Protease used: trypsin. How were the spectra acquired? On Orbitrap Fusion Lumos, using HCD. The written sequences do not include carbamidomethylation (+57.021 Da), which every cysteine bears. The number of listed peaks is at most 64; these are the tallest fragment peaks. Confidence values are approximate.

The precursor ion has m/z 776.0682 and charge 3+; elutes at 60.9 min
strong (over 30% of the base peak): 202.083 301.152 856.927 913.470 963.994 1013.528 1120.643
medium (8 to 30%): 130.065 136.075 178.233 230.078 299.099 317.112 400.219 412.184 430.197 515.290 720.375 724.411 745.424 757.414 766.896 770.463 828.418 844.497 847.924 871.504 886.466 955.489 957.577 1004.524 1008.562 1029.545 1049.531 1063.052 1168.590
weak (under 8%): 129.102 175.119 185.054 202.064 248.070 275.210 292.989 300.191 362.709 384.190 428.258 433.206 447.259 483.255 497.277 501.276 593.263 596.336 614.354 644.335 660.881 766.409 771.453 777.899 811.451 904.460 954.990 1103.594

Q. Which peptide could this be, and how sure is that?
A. {"SNVVTIGTDSAICHTPVVAGTAR": 0.99}

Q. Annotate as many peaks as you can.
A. y(1) at 175.119; y(8) at 770.463; y(9) at 871.504; y(10) at 1008.562; y(11) at 1168.590; y(14)++ at 720.375; y(15)++ at 777.899; y(16)++ at 828.418; y(17)++ at 856.927; y(18)++ at 913.470; y(19)++ at 963.994; y(20)++ at 1013.528; y(21)++ at 1063.052; b(2) at 202.083; b(3) at 301.152; b(4) at 400.219; b(5) at 501.276; b(6) at 614.354; y(17)-H2O++ at 847.924; y(18)-H2O++ at 904.460; y(19)-H2O++ at 954.990; y(19)-NH3++ at 955.489; y(20)-H2O++ at 1004.524; b(2)-NH3 at 185.054; b(5)-H2O at 483.255; b(6)-H2O at 596.336; internal VVT at 300.191

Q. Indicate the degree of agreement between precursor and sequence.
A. The deviation from the calculated m/z of 776.0655 is +3.5 ppm.

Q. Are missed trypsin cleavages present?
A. Missed cleavages: none.

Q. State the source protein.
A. Extracellular matrix organizing protein FRAS1 (Fras1, Q80T14), residues 3290 to 3312.